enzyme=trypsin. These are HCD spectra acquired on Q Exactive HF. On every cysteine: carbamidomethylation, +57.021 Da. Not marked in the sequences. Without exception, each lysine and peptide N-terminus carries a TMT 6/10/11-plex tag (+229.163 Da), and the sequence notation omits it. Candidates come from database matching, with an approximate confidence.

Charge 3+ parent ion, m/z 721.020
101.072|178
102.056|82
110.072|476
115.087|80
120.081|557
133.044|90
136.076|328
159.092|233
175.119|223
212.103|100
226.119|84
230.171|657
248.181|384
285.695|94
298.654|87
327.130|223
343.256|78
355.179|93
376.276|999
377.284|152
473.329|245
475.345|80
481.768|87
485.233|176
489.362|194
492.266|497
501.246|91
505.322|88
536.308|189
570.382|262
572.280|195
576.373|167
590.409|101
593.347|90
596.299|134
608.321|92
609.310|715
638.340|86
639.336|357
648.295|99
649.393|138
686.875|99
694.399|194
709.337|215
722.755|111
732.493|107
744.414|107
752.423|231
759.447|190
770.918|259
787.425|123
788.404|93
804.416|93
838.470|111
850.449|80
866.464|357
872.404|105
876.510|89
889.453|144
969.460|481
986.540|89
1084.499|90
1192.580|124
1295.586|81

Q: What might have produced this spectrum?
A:
1) FN(deam)FLNPNDPYHAYYR 98%

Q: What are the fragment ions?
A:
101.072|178 none
102.056|82 none
110.072|476 imm. H
115.087|80 none
120.081|557 imm. F
133.044|90 none
136.076|328 imm. Y
159.092|233 none
175.119|223 y1
212.103|100 none
226.119|84 none
230.171|657 tag ion
248.181|384 none
285.695|94 none
298.654|87 none
327.130|223 PND internal
343.256|78 none
355.179|93 y5^2
376.276|999 none
377.284|152 none
473.329|245 none
475.345|80 none
481.768|87 none
485.233|176 y7^2
489.362|194 none
492.266|497 b2
501.246|91 y3
505.322|88 none
536.308|189 none
570.382|262 none
572.280|195 y4
576.373|167 none
590.409|101 none
593.347|90 none
596.299|134 none
608.321|92 none
609.310|715 none
638.340|86 none
639.336|357 b3
648.295|99 y10^2
649.393|138 none
686.875|99 none
694.399|194 none
709.337|215 y5
722.755|111 none
732.493|107 none
744.414|107 none
752.423|231 b4
759.447|190 none
770.918|259 none
787.425|123 none
788.404|93 none
804.416|93 none
838.470|111 a5
850.449|80 none
866.464|357 b5
872.404|105 y6
876.510|89 none
889.453|144 none
969.460|481 y7
986.540|89 none
1084.499|90 y8
1192.580|124 b8
1295.586|81 y10

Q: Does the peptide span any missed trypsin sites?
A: Zero missed sites.

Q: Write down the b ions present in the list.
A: b2, b3, b4, b5 and b8.

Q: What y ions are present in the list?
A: y1, y3, y4, y5, y6, y7, y8 and y10.